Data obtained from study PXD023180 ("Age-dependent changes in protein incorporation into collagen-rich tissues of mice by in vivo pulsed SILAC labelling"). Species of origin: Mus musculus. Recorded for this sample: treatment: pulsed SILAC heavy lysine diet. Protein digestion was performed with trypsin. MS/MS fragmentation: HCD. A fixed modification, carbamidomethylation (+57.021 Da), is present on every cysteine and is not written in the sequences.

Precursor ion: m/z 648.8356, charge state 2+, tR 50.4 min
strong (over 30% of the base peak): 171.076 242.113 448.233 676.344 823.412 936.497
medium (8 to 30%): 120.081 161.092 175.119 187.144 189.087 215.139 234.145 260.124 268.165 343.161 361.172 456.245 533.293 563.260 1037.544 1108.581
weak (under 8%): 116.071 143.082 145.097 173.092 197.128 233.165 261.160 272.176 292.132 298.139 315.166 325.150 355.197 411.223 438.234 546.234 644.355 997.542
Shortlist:
* TSATLFIDCIR 99%
Modifications: only the fixed ones
Formula: C56H93N15O18S
Calculated mass: 1295.6544 Da
Precursor error: +1.8 ppm
Explained intensity: 84%
Backbone bonds with an ion: 8 of 10
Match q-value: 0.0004
Taxon: Mus musculus
Residues the ladder does not order: T1-S2, C9-I10
Explained peaks: 823.412 y(6); 676.344 y(5); 242.113 b(3)-H2O; 171.076 b(2)-H2O; 936.497 y(7); 448.233 y(3); 563.260 y(4); 343.161 b(4)-H2O; 1037.544 y(8); 189.087 b(2); 161.092 a(2); 175.119 y(1); 1108.581 y(9); 260.124 b(3); 361.172 b(4); 120.081 immonium F; 187.144 TL-CO internal; 215.139 TL internal; 456.245 b(5)-H2O; 173.092 AT internal; 233.165 LF-CO internal; 145.097 AT-CO internal; 197.128 TL-H2O internal; 261.160 LF internal; 546.234 y(4)-NH3